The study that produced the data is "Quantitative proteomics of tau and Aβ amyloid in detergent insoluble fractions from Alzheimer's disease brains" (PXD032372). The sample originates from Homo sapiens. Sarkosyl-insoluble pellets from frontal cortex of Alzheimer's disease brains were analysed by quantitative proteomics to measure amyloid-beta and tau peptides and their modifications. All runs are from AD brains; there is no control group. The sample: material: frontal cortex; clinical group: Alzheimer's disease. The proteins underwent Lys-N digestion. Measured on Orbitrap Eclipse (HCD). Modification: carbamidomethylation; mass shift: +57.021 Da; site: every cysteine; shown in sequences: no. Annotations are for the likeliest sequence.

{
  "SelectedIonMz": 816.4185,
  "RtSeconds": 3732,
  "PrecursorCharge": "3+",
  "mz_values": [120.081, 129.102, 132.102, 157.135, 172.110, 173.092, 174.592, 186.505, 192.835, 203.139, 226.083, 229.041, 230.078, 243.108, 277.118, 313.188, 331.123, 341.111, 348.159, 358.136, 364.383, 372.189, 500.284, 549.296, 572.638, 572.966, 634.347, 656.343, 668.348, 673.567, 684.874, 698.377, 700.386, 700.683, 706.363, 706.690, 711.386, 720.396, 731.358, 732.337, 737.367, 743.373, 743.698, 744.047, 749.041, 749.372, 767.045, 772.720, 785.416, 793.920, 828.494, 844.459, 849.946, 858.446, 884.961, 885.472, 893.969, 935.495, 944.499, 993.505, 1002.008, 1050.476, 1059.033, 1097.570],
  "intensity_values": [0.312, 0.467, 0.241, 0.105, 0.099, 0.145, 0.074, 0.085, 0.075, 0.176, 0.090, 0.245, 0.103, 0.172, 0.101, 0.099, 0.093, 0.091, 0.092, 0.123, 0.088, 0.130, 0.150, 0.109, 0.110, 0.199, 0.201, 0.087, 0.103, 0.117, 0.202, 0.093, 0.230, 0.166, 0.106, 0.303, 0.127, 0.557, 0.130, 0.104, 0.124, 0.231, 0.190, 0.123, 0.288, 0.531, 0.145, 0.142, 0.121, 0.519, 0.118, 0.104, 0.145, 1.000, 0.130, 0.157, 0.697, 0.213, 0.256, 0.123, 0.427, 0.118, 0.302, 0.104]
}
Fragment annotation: b3-H2O++ 120.081, y1 132.102, internal TA 173.092, y2 203.139, internal DN 230.078, internal NQ 243.108, internal FE 277.118, y3-H2O 313.188, internal TDN 331.123, internal DNQ 358.136, b4 372.189, b5 500.284, b11++ 549.296, b13++ 634.347, b14++ 684.874, b7 700.386, b15-H2O++ 711.386, b15++ 720.396, b16-NH3++ 785.416, b16++ 793.920, b8 828.494, b17-NH3++ 849.946, b17++ 858.446, b18-H2O++ 884.961, b18-NH3++ 885.472, b18++ 893.969, b19-H2O++ 935.495, b19++ 944.499, b20-NH3++ 993.505, b20++ 1002.008, b21++ 1059.033
Proposed peptide: KGADKTVKGPDGLTAFEATDNQAI
Match probability: 0.99
Modified residues: none
Chemical formula: C105H171N29O38
Theoretical neutral mass: 2446.2340 Da
Matched intensity: 59%
Protein match: Myotrophin (MTPN, P58546)
Residues: 90-113
Protein's organism: Homo sapiens
Residues whose order the peaks leave open: K1-D4, T6-V7, G9-D11, G12-L13